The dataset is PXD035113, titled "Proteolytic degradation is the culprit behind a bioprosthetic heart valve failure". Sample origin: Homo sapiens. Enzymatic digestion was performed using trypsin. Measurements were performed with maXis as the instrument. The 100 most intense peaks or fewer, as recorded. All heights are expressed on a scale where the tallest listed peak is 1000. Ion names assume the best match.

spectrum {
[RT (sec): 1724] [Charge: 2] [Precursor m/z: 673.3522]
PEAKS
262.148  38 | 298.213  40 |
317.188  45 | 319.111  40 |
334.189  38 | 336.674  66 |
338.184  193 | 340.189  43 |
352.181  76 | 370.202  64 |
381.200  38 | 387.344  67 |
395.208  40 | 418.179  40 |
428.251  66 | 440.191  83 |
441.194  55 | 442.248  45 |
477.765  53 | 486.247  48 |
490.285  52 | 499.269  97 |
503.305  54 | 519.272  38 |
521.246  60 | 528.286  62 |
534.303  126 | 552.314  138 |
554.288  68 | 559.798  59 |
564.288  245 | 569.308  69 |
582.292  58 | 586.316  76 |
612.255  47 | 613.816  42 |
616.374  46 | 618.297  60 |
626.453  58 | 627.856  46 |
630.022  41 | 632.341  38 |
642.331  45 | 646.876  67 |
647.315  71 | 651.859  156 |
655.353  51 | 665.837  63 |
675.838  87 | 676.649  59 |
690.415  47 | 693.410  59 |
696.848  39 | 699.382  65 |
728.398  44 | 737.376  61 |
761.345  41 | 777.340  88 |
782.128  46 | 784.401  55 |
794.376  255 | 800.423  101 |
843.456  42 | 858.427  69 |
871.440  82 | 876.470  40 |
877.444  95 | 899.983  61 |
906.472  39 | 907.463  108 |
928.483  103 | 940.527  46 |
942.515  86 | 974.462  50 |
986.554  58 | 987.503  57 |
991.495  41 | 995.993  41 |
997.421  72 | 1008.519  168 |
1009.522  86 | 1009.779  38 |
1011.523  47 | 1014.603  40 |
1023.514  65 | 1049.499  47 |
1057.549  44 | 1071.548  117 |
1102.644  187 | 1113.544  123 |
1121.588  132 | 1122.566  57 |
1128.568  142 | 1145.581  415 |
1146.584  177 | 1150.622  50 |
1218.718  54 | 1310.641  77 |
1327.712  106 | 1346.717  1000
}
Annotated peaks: {"794.376": "b6", "338.184": "y2", "1008.519": "b8", "552.314": "y4", "534.303": "y4-H2O", "800.423": "y6", "1009.522": "b8 iso1", "647.315": "b5", "699.382": "y5", "991.495": "b8-NH3", "418.179": "b3"}
Assignment: EC(cam)KKTFTLYR
Confidence: fairly confident
Modifications: carbamidomethylation on C2 | Monoisotopic mass: 1344.6860 Da | Error: +2.9 ppm | Explained intensity: 15% | Protein's organism: Homo sapiens | Measured neutral mass: 1344.690 Da